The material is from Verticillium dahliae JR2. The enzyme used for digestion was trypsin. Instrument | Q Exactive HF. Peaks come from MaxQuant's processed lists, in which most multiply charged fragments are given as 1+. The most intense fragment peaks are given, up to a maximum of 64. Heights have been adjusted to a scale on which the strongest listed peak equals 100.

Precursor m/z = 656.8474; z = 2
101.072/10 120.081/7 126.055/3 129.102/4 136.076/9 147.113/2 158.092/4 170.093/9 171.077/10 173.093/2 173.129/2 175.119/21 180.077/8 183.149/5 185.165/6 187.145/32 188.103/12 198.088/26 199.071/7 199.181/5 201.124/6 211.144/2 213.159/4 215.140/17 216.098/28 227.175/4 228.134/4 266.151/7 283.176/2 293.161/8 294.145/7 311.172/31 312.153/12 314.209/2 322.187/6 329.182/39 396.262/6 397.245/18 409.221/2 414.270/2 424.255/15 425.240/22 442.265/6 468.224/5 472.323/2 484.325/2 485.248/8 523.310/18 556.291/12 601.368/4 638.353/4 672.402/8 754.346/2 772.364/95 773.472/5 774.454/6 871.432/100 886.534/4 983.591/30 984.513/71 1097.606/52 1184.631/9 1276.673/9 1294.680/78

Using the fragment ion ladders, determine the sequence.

The precursor is at m/z 656.8474, its charge is 2+, and its neutral mass is 1311.680 Da.

With water plus a proton (19.018) as the starting point, the y ladder from the C-terminus reads:
y1 175.119: +156.101 = R
y2 322.187: +147.068 = F
y3 485.248: +163.061 = Y
y4 556.291: +71.043 = A
y6 772.364: +216.073 = a gap consistent with D + T, or E + S
y7 871.432: +99.068 = V
y8 984.513: +113.081 = L/I
y9 1097.606: +113.093 = L/I
y10 1184.631: +87.025 = S
Difference between MH+ and the last y ion: 128.06 = Q

b series | from N-terminus | start H+ (1.007):
b2 216.098: +215.091 = a gap consistent with N + T, or Q + S
b3 329.182: +113.084 = L/I
b4 442.265: +113.083 = L/I

Combined: QSLLV{216.073}AYFR. These steps give only the mass of each gap. Leu and Ile weigh the same, so both are written L.

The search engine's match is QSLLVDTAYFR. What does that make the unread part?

Gap 216.073 -> DT (216.075)
The peptide's calculated mass is 1311.682 Da.

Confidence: very strong, 99%
Assigned peaks:
175.119: y1
322.187: y2
485.248: y3
556.291: y4
772.364: y6
871.432: y7
984.513: y8
1097.606: y9
1184.631: y10
216.098: b2
329.182: b3
442.265: b4
158.092: y1-NH3
468.224: y3-NH3
754.346: y6-H2O
198.088: b2-H2O
199.071: b2-NH3
311.172: b3-H2O
312.153: b3-NH3
424.255: b4-H2O
425.240: b4-NH3
638.353: b6-H2O
101.072: a1
188.103: a2
414.270: a4
173.093: TA internal
173.129: SL-CO internal
185.165: LV-CO internal
199.181: LL-CO internal
201.124: SL internal
213.159: LV internal
227.175: LL internal
314.209: SLL internal
120.081: F immonium
136.076: Y immonium